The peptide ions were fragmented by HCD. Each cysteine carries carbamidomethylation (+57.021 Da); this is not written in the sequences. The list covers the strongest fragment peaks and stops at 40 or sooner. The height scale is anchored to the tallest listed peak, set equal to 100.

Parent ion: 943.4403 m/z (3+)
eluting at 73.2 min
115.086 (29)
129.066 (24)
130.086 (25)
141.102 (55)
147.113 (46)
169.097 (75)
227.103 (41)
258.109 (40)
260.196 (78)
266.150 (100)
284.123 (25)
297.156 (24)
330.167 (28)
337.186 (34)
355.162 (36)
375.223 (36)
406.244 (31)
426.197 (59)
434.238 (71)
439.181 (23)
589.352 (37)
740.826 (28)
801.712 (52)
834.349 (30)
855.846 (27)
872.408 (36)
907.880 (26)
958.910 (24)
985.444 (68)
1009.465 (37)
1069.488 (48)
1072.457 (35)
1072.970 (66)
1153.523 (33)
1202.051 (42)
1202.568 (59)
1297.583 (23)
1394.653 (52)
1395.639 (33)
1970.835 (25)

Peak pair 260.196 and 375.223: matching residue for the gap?
Peak-to-peak difference 115.027; matches aspartate (D), residue mass 115.027.

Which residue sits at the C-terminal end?
Residue: lysine (K).

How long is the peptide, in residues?
27 residues.

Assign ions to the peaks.
b(2) = 129.066 | y(1)-17 = 130.086 | y(1) = 147.113 | b(3) = 258.109 | y(2) = 260.196 | int. PAP = 266.150 | int. GEP = 284.123 | int. TID = 330.167 | int. APPA = 337.186 | b(4) = 355.162 | y(3) = 375.223 | b(5) = 426.197 | int. PAPPA = 434.238 | int. PPED = 439.181 | y(5) = 589.352 | y(17)(2+) = 985.444 | y(19)(2+) = 1069.488 | y(21)(2+) = 1153.523 | y(22)(2+) = 1202.051 | b(14) = 1297.583 | y(12) = 1394.653

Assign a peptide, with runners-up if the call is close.
AGEPAPPAPAPPEDHPDEEMGFTIDIK [almost certain, 99%]

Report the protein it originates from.
Paraspeckle component 1 (PSPC1, Q8WXF1), residues 42 to 68.

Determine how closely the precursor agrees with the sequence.
The m/z should be 943.4410 in theory, so the error is -0.7 ppm.

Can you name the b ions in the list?
b2, b3, b4, b5 and b14.

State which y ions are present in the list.
y1, y2, y3, y5, y12, y17, y19, y21 and y22.